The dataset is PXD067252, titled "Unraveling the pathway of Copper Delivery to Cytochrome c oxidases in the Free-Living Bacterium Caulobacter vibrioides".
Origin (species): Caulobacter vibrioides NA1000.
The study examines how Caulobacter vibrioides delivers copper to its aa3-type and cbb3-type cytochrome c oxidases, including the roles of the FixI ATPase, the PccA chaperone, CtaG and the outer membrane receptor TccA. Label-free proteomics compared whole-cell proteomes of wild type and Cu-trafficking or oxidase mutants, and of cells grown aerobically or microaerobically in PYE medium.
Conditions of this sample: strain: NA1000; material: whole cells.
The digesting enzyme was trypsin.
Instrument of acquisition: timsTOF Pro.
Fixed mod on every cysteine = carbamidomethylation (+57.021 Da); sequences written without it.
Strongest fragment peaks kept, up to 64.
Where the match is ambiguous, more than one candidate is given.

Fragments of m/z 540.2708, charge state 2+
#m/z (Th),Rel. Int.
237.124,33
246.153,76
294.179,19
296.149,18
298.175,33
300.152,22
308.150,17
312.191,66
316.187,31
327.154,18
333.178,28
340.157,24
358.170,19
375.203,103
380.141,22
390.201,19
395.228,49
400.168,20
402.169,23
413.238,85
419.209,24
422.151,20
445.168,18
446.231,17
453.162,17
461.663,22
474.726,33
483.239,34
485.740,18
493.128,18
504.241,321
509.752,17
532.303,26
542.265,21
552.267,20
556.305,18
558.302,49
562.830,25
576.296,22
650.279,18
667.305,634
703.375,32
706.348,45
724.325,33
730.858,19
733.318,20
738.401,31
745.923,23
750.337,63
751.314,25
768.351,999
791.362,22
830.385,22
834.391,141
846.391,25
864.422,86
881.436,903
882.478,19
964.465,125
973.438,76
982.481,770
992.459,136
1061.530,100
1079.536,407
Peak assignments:
y2	246.153
b3-H2O	294.179
int TLT-H2O	298.175
b3	312.191
int TLT	316.187
y3-NH3	358.170
y3	375.203
b4-H2O	395.228
b4	413.238
y8-NH3++	483.239
y4	504.241
b5	576.296
y5-NH3	650.279
y5	667.305
y6-H2O	750.337
y6-NH3	751.314
y6	768.351
b7	834.391
y7	881.436
y8-H2O	964.465
y8	982.481
precursor	1079.536
Ranking:
* PTLTYEEAR, 0.99
Modified residues: none; Formula: C47H74N12O17; Share of listed intensity explained: 79%; Backbone bonds with an ion: 7 of 8; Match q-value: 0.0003; Source protein: Uncharacterized protein (CCNA_01026, A0A0H3C6A8); Taxon: Caulobacter vibrioides; Stretches of unproven order: A8-R9